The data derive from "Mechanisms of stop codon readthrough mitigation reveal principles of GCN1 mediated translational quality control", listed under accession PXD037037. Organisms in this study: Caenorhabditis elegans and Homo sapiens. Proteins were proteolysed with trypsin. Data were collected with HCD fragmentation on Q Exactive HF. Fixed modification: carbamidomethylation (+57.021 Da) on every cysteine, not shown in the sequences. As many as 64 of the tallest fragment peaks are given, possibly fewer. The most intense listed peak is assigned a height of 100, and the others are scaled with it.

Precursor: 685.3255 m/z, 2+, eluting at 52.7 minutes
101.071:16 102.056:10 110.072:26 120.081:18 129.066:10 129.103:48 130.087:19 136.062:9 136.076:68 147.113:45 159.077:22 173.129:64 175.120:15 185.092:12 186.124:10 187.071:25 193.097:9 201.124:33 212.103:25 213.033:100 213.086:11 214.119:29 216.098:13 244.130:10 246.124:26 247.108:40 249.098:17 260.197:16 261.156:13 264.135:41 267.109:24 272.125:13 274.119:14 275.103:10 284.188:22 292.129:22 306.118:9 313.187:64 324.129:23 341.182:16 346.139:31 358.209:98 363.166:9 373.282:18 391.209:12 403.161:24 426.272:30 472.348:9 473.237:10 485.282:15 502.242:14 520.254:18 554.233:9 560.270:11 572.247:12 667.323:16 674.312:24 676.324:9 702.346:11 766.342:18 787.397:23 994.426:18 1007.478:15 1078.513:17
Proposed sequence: QYAGYLNSDPNK
Est. probability: 99%
Formula: C60H88N16O21
Calculated monoisotopic mass: 1368.6310 Da
Error: +4.0 ppm
Bond coverage: 9 of 11
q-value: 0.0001
Protein: Carboxypeptidase (CELE_Y16B4A.2, K8ESM2)
Location: 48-59
Protein's organism: Caenorhabditis elegans
Stretches of unproven order: Q1-Y2, G4-Y5
Assignments: 101.071 a1; 129.103 y1-18; 130.087 y1-17; 136.076 imm. Y; 147.113 y1; 244.130 y2-17; 261.156 y2; 264.135 a2; 274.119 b2-18; 275.103 b2-17; 292.129 b2; 341.182 y3-17; 346.139 b3-17; 358.209 y3; 363.166 b3; 403.161 b4-17; 473.237 y4; 560.270 y5; 674.312 y6; 676.324 precursor-18^2+; 787.397 y7; 994.426 b9-18; 1007.478 y9; 1078.513 y10